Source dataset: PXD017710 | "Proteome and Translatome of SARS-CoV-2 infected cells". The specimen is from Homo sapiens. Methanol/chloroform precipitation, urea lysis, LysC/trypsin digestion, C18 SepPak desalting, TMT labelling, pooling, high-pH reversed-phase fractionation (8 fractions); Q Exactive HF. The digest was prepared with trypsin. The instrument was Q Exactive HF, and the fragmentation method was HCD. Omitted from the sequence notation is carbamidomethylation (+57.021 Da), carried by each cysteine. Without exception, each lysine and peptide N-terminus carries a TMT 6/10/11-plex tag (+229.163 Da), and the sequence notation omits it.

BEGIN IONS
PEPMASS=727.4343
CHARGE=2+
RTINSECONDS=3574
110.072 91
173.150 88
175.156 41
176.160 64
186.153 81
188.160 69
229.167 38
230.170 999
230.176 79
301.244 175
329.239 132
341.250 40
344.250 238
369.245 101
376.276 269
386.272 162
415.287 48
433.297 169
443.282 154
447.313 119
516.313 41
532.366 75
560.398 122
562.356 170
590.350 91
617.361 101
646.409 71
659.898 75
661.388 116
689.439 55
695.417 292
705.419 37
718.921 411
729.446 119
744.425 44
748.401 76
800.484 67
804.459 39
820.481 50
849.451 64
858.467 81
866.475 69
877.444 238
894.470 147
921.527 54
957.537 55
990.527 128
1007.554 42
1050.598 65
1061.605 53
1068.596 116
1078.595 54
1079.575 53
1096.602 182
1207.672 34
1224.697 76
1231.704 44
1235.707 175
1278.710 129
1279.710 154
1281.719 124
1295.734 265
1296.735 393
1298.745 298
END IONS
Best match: RFTMELAK
Est. probability: 99%
Close rivals: none
Molecular formula: C60[13C]8H114N14[15N]2O16S | Bond coverage: 7 of 7 | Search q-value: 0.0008
Ions assigned: y1 = 376.276, y2 = 447.313, y3 = 560.398, y4 = 689.439, y5 = 820.481, y6 = 921.527, y7 = 1068.596, b1 = 386.272, b5 = 894.470, b6 = 1007.554, b7 = 1078.595, b2-NH3 = 516.313, b3-NH3 = 617.361, b4-NH3 = 748.401, b5-NH3 = 877.444, b6-NH3 = 990.527, a5 = 866.475, a7 = 1050.598, prec-NH3 2+ = 718.921, intact tag = 230.170
Likely also present: VNFAM[+15.9949]NVGK [z=2] - y2 = 433.297, b2 = 443.282, y3 = 532.366, b3 = 590.350, y4 = 646.409, b4 = 661.388